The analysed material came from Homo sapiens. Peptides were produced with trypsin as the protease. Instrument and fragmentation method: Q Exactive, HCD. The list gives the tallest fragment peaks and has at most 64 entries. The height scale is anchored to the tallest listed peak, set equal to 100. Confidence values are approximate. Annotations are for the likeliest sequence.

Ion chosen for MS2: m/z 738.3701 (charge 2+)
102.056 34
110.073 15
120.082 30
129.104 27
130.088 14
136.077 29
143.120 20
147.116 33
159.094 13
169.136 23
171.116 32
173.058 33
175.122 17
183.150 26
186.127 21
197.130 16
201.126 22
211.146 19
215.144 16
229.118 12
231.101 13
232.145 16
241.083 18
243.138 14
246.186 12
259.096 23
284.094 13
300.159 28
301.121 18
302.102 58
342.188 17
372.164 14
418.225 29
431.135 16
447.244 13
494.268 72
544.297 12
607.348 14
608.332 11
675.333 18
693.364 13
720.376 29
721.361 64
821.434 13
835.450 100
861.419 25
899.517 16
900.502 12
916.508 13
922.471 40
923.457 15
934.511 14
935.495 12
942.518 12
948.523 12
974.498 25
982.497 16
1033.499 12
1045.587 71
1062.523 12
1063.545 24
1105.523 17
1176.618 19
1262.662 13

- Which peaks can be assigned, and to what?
  y1 +K 147.116 | y4 +PSY 494.268 | y5 +L 607.348 | y7 +PM 835.450 | y7++ 418.225 | y8 +L 948.523 | y9 +P 1045.587 | b2 +DG 173.058 | b3 +E 302.102 | y1-H2O 129.104 | y1-NH3 130.088 | y6-H2O 720.376 | y6-NH3 721.361 | b3-H2O 284.094 | int. LPM 342.188 | Imm-E 102.056 | Imm-Y 136.077

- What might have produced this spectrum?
  DGEEPLPMLPSYK (confidence 0.99)